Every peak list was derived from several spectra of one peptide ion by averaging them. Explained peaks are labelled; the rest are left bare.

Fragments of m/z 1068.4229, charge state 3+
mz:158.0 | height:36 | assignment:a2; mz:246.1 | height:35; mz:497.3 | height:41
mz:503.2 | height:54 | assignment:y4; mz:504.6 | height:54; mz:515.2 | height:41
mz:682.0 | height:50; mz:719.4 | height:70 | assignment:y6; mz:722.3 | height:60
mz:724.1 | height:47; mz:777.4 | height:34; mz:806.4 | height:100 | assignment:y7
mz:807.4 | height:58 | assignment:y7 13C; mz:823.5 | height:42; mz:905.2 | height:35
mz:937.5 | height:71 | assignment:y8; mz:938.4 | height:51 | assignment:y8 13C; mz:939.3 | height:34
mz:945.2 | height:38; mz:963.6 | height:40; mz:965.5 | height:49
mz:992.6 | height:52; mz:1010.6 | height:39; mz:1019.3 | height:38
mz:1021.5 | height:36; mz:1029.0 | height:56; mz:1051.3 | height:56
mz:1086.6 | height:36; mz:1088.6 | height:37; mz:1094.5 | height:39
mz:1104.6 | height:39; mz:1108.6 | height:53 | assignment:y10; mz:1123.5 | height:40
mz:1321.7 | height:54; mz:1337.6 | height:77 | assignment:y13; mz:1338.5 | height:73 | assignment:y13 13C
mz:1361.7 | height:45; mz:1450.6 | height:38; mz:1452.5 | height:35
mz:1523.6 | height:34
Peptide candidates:
1. NASNDGSEGMLGAGTGM(ox)DANGGN(deam)GNMSSEEQAR - 70%
2. NASNDGSEGMLGAGTGM(ox)DAN(deam)GGNGNMSSEEQAR - 10%
3. another sequence or form - 20%

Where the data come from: The sample under study is from Escherichia coli. Frag. method: HCD. Fragment tolerance: 0.5 m/z.